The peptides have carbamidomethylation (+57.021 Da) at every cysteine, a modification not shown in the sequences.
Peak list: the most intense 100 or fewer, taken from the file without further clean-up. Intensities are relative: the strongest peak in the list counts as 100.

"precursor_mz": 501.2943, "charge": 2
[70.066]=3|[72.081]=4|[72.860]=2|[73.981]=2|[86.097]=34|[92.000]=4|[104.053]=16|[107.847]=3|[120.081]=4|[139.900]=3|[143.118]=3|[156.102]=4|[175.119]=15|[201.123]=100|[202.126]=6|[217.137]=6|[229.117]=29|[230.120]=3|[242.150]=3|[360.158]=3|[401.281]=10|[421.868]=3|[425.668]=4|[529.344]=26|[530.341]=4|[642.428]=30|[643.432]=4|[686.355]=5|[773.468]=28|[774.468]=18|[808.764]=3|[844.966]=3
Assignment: DIMLQLLR (99%)
PTMs: none | Molecular formula: C44H80N12O12S | Calculated mass: 1000.5739 Da | Error: +0.1 ppm | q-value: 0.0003 | Neutral mass: 1000.574 Da | Order not fixed by the main ion series: D1-I2
Labelled peaks: 86.097 -> L/I immonium, 104.053 -> M immonium, 175.119 -> y1, 201.123 -> a2, 202.126 -> a2 isotope, 229.117 -> b2, 230.120 -> b2 isotope, 242.150 -> int(LQ), 360.158 -> b3, 401.281 -> y3, 529.344 -> y4, 642.428 -> y5, 643.432 -> y5 isotope, 773.468 -> y6, 774.468 -> y6 isotope

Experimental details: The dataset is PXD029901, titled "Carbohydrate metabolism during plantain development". The sample was taken from Musa AAB Group. Fruit pulp proteomes of two plantain banana cultivars were followed from bunch emergence to maturity to study starch and sugar synthesis and breakdown. Five plants per cultivar were sampled repeatedly, one fruit per plant, at successive weeks after bunch emergence (6 to 12 weeks analysed by proteomics), combined with metabolite quantification and flux modelling. Recorded for this sample: material: fruit pulp; extract: phenol extraction, ammonium acetate precipitation, tryptic digest. Peptides were produced with trypsin as the protease. For these measurements the instrument was Q Exactive.